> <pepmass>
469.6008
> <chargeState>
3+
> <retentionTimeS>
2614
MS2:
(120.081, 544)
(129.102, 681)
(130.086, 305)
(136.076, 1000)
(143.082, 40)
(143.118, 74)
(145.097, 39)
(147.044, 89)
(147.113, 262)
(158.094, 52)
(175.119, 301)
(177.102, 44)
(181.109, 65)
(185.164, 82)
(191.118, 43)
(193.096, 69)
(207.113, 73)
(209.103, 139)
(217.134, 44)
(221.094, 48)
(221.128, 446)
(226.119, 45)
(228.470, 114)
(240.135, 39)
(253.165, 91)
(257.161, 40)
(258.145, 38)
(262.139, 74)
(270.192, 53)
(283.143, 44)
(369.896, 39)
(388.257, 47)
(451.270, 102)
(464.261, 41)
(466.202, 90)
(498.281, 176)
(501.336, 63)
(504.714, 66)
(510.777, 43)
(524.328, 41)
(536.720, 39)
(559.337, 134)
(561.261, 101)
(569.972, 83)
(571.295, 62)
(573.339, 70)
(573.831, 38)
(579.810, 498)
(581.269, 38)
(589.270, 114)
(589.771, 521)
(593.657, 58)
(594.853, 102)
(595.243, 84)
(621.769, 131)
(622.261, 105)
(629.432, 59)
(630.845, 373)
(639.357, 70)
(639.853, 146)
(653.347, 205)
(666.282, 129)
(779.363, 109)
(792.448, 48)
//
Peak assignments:
120.081  F immonium
129.102  y1-18
130.086  y1-17
147.113  y1
253.165  b2-17
257.161  b4-17(2+)
262.139  y2
270.192  b2
451.270  b7(2+)
630.845  b10(2+)
Assignment: LRIFSQRPFDK
Match confidence: strong, 90%
Modified residues: none
Formula: C65H103N19O16
Calculated monoisotopic mass: 1405.7830 Da
Cleavages seen: 4 of 10
From protein: CCAAT/enhancer-binding protein zeta (CEBPZ, Q03701)
Position in protein: 304-314
Species: Homo sapiens

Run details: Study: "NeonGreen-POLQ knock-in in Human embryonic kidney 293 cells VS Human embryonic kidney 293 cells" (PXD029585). The biological material was derived from Homo sapiens. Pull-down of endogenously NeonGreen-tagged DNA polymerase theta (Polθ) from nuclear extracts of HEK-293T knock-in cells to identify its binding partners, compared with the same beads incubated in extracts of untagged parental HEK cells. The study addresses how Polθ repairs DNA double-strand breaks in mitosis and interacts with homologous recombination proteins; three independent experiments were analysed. Recorded for this sample: strain: HEK-293T; material: nuclear extract; extract: mNeonGreen-Trap immunoprecipitation. The digest was prepared with trypsin. Setup: Orbitrap Exploris 480, HCD.